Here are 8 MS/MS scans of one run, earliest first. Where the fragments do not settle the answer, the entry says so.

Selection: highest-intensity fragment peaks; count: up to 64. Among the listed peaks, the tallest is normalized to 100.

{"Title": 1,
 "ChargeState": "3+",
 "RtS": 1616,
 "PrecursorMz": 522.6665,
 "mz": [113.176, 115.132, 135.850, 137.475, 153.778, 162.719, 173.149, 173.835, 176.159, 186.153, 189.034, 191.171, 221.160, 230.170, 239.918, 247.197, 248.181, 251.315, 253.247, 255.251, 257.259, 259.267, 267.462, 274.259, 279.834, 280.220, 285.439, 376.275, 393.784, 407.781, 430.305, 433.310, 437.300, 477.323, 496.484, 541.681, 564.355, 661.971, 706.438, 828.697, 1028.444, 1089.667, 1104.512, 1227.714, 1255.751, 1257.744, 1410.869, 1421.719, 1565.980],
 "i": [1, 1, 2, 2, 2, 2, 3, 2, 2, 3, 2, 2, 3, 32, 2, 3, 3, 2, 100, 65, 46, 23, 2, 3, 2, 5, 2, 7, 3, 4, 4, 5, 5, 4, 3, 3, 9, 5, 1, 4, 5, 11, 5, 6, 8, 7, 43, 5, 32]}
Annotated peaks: nothing assigned
Top candidate: not identified
Neutral mass: 1564.978 Da

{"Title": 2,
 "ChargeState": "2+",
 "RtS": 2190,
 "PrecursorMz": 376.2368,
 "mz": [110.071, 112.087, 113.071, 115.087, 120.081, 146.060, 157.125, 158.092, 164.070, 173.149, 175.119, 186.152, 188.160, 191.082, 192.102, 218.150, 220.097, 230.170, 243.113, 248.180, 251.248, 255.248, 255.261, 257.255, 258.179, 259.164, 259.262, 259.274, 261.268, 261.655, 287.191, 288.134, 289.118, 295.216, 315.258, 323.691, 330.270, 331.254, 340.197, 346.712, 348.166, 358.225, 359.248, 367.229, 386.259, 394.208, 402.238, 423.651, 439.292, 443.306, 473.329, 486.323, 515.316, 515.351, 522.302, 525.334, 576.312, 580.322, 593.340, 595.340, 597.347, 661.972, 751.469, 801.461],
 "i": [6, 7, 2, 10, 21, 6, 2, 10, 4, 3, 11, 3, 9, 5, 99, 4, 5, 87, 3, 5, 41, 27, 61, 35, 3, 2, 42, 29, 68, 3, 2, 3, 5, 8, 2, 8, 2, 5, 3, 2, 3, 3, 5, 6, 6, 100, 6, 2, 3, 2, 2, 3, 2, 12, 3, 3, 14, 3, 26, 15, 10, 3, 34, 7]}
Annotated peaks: nothing assigned
Top candidate: no peptide assigned
Neutral mass: 750.459 Da

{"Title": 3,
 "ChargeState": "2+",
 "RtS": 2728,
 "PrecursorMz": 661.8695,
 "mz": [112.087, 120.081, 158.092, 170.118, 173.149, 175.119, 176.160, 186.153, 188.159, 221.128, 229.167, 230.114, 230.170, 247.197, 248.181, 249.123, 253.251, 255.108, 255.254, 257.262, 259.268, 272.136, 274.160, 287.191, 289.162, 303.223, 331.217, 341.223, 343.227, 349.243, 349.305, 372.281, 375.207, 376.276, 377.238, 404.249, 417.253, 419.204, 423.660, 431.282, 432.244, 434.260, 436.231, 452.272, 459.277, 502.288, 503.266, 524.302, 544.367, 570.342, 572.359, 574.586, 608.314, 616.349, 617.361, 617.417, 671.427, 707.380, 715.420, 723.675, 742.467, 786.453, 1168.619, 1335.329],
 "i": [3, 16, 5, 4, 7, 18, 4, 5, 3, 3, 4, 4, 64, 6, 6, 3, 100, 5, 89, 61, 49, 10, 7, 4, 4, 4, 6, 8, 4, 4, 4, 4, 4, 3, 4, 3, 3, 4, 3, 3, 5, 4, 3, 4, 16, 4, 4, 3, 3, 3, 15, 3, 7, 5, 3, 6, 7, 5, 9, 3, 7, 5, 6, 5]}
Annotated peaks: nothing assigned
Top candidate: unknown
Neutral mass: 1321.724 Da

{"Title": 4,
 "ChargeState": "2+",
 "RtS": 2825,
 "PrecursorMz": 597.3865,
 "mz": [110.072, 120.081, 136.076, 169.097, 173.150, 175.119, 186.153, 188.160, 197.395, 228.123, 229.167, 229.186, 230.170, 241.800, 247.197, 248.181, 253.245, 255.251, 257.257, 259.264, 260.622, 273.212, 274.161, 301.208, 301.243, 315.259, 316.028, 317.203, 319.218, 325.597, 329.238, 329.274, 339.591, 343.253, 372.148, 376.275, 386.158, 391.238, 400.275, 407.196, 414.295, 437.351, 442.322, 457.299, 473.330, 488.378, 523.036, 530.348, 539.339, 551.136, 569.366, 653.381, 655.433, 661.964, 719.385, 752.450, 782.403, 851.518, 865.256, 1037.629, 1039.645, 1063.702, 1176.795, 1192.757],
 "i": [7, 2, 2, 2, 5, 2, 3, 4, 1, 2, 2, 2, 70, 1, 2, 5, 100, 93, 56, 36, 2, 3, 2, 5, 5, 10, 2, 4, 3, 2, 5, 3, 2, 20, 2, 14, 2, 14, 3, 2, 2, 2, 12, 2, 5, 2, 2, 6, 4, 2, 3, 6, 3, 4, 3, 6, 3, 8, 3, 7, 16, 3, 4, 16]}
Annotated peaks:
y1: 376.28
y2: 539.34
y5: 752.45
y6: 851.52
b1: 343.25
b2: 442.32
b5: 655.43
a1: 315.26
Imm-Y: 136.08
whole tag: 230.17
Top candidate: (+229.16)-IVGVGYK(+229.16)
Estimated confidence: doubtful, 25%
Neutral mass: 1192.758 Da

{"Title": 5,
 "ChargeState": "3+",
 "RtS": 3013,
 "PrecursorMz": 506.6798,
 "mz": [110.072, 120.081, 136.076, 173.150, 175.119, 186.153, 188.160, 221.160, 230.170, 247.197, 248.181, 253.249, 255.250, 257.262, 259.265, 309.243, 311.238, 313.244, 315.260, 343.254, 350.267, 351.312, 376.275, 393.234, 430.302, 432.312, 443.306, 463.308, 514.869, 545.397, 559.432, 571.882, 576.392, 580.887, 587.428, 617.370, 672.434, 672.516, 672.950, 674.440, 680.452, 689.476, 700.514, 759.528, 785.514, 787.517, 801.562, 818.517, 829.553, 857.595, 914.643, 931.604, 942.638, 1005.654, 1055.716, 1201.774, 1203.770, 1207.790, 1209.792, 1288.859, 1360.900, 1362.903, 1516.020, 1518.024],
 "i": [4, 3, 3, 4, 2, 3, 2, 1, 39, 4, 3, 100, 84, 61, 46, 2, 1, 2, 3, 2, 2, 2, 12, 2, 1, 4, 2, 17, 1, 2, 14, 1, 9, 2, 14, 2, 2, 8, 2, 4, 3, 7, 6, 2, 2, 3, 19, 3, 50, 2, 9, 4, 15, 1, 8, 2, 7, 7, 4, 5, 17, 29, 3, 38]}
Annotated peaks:
y1: 376.28
y2: 463.31
y3: 576.39
y4: 689.48
y5: 818.52
y6: 931.60
b1: 587.43
b2: 700.51
b3: 829.55
b4: 942.64
b5: 1055.72
b6^2: 571.88
a1: 559.43
a2: 672.52
a3: 801.56
a4: 914.64
parent: 1518.02
whole tag: 230.17
Top candidate: (+229.16)-K(+229.16)LELLSK(+229.16)
Estimated confidence: fairly confident, 95%
Modifications: a TMT 6/10/11-plex tag on the N-terminus, a TMT 6/10/11-plex tag on K1 and a TMT 6/10/11-plex tag on K7
Elemental formula: C62[13C]12H131N12[15N]3O17
Neutral mass: 1517.018 Da

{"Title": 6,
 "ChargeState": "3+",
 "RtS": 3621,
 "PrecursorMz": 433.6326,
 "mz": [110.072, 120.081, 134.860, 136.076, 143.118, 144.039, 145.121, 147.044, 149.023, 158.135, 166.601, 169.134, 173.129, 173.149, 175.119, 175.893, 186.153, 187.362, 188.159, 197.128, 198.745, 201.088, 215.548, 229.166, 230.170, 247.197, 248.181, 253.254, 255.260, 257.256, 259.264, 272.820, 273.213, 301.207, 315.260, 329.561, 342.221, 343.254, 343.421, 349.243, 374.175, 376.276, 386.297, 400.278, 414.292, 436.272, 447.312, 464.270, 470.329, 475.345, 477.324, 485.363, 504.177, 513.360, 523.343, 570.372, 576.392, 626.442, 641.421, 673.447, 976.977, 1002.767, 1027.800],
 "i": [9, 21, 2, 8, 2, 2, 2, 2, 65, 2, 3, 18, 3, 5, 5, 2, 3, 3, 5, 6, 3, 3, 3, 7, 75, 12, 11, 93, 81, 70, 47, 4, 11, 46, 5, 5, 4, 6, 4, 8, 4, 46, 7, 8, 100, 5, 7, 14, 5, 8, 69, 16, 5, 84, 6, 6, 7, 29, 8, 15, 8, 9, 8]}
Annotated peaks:
y1: 376.28
y2: 477.32
y3: 576.39
y4: 673.45
b1: 301.21
b2: 414.29
b3: 513.36
b4: 626.44
a1: 273.21
a2: 386.30
a3: 485.36
whole tag: 230.17
Top candidate: (+229.16)-ALVLPVTK(+229.16)
Estimated confidence: confident, 98%
Modifications: a TMT 6/10/11-plex tag on the N-terminus and a TMT 6/10/11-plex tag on K8
Elemental formula: C56[13C]8H113N11[15N]2O14
From protein: GLC7-interacting protein 2 (KIW84_061702, A0A9D4W6E2)
Neutral mass: 1297.876 Da

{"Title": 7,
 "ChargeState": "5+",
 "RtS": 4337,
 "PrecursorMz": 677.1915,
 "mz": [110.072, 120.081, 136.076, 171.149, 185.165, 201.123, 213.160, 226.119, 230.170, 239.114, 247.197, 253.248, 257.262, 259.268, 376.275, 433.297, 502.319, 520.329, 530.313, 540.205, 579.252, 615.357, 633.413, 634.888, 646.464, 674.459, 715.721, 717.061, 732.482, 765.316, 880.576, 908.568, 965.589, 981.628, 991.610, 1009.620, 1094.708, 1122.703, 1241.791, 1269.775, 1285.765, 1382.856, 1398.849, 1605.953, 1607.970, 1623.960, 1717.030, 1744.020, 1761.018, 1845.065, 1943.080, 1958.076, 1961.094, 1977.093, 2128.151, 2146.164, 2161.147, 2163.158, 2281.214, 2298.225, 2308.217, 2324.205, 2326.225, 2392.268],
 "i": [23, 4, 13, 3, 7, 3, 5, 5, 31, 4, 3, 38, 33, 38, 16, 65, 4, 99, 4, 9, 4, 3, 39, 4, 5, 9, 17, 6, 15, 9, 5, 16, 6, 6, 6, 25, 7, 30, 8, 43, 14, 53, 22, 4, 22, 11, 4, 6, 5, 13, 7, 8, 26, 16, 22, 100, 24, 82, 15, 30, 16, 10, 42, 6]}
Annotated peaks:
y1: 376.28
y2: 433.30
y3: 520.33
y4: 633.41
y5: 732.48
b2: 674.46
y3-H2O: 502.32
a2: 646.46
int. PRTLF: 615.36
Imm-F: 120.08
whole tag: 230.17
Top candidate: [+229.1629]-SK[+229.1629]PRTLFLPQC[+45.9877]TDADFILVVLSGK[+229.1629]
Estimated confidence: fairly confident, 90%
From protein: Vicilin (Q702P0)
Neutral mass: 3380.921 Da

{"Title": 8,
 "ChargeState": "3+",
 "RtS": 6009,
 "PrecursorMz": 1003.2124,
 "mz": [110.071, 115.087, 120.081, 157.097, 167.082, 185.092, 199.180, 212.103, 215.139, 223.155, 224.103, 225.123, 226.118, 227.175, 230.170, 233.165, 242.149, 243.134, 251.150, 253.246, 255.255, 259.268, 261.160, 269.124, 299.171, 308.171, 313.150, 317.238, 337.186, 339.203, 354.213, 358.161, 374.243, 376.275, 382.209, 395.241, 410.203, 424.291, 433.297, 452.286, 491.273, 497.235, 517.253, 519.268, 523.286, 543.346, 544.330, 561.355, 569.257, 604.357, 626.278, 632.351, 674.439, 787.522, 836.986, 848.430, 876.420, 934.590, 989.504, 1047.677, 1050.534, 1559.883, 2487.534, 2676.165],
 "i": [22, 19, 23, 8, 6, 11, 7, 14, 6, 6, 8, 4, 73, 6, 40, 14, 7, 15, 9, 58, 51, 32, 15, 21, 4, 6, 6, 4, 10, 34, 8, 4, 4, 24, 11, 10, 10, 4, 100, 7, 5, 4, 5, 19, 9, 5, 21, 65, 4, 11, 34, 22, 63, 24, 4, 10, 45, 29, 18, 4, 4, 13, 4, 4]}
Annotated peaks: nothing assigned
Top candidate: no confident match
Neutral mass: 3006.615 Da

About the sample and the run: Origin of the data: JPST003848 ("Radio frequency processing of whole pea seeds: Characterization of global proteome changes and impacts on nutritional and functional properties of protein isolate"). Sample source (organism): Lathyrus oleraceus subsp. oleraceus. The sample: material: seed protein isolate. The protease used was trypsin. Instrument | Q Exactive.